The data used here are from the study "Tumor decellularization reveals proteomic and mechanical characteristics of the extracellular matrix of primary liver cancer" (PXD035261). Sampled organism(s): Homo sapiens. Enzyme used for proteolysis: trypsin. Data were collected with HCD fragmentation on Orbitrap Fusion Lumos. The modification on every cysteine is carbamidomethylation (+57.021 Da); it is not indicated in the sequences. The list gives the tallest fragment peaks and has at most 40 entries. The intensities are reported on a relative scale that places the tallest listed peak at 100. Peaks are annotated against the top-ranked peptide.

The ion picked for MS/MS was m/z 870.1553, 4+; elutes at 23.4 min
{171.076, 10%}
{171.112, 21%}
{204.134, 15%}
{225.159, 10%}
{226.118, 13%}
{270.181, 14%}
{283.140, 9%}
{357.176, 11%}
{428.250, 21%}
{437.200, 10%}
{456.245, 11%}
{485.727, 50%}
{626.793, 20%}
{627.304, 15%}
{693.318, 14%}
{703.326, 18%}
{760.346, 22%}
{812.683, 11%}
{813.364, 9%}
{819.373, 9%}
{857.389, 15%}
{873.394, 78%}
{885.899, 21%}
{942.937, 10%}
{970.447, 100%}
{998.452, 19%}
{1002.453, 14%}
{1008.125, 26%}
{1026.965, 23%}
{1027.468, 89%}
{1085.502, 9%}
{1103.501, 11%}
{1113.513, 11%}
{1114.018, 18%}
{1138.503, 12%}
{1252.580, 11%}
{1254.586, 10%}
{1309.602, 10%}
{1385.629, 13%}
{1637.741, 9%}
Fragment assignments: 204.134 [y2], 703.326 [y7], 760.346 [y8], 873.394 [y9], 437.200 [y9++], 970.447 [y10], 485.727 [y10++], 1027.468 [y11], 1252.580 [y13], 626.793 [y13++], 1309.602 [y14], 1637.741 [y18], 819.373 [y18++], 1008.125 [y33+++], 171.112 [b2], 270.181 [b3], 456.245 [b5], 1113.513 [b25++], 1254.586 [b28++], 1138.503 [y12-NH3], 428.250 [a5], 171.076 [internal P[Oxidation]G], 226.118 [internal PQ], 283.140 [internal GPQ], 1114.018 [b25++ isotope]
Suggested sequence: GLVGEP[Oxidation]GP[Oxidation]AGSKGESGNKGEP[Oxidation]GSAGPQGPP[Oxidation]GPSGEEGK
Est. probability: 35%
Alternatives: none of these [65%]
Measured neutral mass: 3476.592 Da